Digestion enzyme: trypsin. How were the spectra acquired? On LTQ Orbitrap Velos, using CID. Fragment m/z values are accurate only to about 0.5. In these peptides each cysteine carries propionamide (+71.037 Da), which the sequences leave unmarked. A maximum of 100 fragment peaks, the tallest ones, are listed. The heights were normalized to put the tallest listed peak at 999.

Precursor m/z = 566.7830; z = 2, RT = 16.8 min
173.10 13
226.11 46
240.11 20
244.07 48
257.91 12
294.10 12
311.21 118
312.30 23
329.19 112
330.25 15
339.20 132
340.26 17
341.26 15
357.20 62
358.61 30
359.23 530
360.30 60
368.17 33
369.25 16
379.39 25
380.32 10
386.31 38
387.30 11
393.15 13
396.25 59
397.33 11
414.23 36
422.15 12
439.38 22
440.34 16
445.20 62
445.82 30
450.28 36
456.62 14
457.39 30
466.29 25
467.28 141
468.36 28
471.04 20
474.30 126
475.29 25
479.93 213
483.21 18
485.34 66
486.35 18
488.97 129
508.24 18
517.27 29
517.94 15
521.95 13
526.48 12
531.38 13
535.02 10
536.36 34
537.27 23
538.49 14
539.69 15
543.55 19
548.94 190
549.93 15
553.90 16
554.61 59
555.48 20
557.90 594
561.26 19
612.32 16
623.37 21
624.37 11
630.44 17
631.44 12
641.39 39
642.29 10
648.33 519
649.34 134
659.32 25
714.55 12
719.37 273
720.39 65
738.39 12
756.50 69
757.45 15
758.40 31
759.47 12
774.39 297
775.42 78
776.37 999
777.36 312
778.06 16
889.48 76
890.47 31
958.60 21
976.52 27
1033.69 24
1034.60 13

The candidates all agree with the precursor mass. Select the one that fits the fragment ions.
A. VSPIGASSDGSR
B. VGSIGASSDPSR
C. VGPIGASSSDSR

Answer: B

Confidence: confident, 99%
Peaks accounted for:
  359.23 y3
  474.30 y4
  648.33 y6
  719.37 y7
  776.37 y8
  889.48 y9
  976.52 y10
  488.97 y10++
  517.27 y11++
  244.07 b3
  357.20 b4
  414.23 b5
  485.34 b6
  659.32 b8
  774.39 b9
  758.40 y8-H2O
  479.93 y10-H2O++
  226.11 b3-H2O
  339.20 b4-H2O
  396.25 b5-H2O
  467.28 b6-H2O
  641.39 b8-H2O
  756.50 b9-H2O
  329.19 a4
  386.31 a5
  557.90 parent-H2O++
  397.33 b5-H2O isotope
  468.36 b6-H2O isotope
  475.29 y4 isotope
  486.35 b6 isotope
  642.29 b8-H2O isotope
  649.34 y6 isotope
  720.39 y7 isotope
  757.45 b9-H2O isotope
  759.47 y8-H2O isotope
  775.42 b9 isotope
  777.36 y8 isotope
  890.47 y9 isotope